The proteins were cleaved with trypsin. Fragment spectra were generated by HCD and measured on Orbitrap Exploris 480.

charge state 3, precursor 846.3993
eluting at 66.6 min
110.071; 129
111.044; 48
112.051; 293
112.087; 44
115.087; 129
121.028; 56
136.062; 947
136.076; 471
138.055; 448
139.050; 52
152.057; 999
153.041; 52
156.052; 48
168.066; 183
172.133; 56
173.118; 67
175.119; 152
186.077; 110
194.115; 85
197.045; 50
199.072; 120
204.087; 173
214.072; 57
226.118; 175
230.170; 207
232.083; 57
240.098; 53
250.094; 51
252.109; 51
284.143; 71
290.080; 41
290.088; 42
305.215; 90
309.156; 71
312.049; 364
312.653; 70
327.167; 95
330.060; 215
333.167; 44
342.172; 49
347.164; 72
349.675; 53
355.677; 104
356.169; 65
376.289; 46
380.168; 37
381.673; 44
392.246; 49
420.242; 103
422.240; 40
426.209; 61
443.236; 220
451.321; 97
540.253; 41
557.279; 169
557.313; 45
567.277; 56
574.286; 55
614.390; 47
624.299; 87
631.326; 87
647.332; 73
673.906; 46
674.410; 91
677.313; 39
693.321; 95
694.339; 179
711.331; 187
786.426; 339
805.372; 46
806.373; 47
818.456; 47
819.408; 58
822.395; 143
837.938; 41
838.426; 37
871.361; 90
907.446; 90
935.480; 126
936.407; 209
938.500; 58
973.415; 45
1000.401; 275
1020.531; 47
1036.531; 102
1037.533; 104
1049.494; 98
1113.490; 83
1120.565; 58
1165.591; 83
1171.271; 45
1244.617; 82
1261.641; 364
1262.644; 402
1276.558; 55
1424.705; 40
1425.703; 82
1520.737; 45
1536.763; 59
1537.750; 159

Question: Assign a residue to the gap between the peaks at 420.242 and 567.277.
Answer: Observed 147.035, residue mass 147.035, matched to methionine (M) with oxidation.

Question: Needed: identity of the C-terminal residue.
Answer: That is arginine (R).

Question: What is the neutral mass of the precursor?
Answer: Neutral mass = 3 × (m/z − 1.00728) = 2536.176 Da.

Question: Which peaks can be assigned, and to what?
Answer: {"y1 +R": 175.119, "y4 +PNG": 443.236, "y5 +N": 557.279, "y6 +H": 694.339, "y7 +Q": 822.395, "y8 +I": 935.480, "y9 +T": 1036.531, "y11 +PQ": 1261.641, "y11++": 631.326, "y12 +Y": 1424.705, "b1 +(tmtpro)-D": 420.242, "b2 +M(ox)": 567.277, "b3 +G": 624.299, "b4 +S": 711.331, "b5 +C(cam)": 871.361, "b6 +E": 1000.401, "b7 +I": 1113.490, "b8 +Y": 1276.558, "y4-NH3": 426.209, "y5-NH3": 540.253, "y6-NH3": 677.313, "y7-NH3": 805.372, "y10-NH3++": 574.286, "y11-NH3": 1244.617, "b4-CH4SO": 647.332, "b4-H2O": 693.321, "b6-CH4SO": 936.407, "b7-CH4SO": 1049.494, "a1": 392.246, "internal PQT-H2O": 309.156, "internal PQT": 327.167, "internal QHN": 380.168, "imm H": 110.071, "imm R-NH3": 112.087, "imm Y": 136.076, "cleaved tag": 305.215, "y7-NH3 isotope": 806.373, "y9 isotope": 1037.533, "y11 isotope": 1262.644}

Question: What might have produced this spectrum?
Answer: (tmtpro)-DM(ox)GSC(cam)EIYPQTIQHNPNGR
Certainty: confident, 99%

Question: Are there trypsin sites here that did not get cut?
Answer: No.

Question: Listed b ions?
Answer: b1, b2, b3, b4, b5, b6, b7 and b8.